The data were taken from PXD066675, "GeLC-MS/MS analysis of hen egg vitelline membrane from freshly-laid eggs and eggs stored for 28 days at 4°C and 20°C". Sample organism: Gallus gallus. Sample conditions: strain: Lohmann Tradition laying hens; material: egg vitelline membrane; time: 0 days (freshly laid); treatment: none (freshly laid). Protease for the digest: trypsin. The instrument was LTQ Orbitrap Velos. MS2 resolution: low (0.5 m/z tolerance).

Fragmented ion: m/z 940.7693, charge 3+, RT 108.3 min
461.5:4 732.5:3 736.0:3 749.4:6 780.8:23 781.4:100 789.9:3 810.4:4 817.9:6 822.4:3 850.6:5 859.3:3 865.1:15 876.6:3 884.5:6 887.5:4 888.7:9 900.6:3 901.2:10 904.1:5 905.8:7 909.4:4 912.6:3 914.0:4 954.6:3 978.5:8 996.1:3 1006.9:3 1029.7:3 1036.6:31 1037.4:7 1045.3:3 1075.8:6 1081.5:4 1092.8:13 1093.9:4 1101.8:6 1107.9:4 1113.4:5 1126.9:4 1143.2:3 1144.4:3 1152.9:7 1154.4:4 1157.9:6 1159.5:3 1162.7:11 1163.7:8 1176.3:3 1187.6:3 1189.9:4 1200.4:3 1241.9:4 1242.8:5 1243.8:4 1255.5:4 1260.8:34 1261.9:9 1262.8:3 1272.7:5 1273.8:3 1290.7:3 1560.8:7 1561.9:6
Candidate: EVDYLETQNPAPPC(cam)VEVDEVLM(ox)EK (prob. 0.90)
Mods: carbamidomethylation on C14 and oxidation on M22
Elemental formula: C121H190N28O45S2
Precursor error: -0.7 ppm
Intensity explained: 34%
Bond coverage: 6 of 23
Protein: Olfactomedin-like protein 3 (OLFML3, Q25C36)
Position in protein: 91-114
Explained peaks: 1560.8 -> y13+, 780.8 -> y13++, 865.1 -> y15++, 1036.6 -> y18++, 1157.9 -> y20++, 749.4 -> b6+, 850.6 -> b7+, 1260.8 -> b11+, 1143.2 -> b20++, 978.5 -> y8+ or b8+, 1092.8 -> b9+ or y19-NH3++, 1261.9 -> b11+ M+1, 1561.9 -> y13+ M+1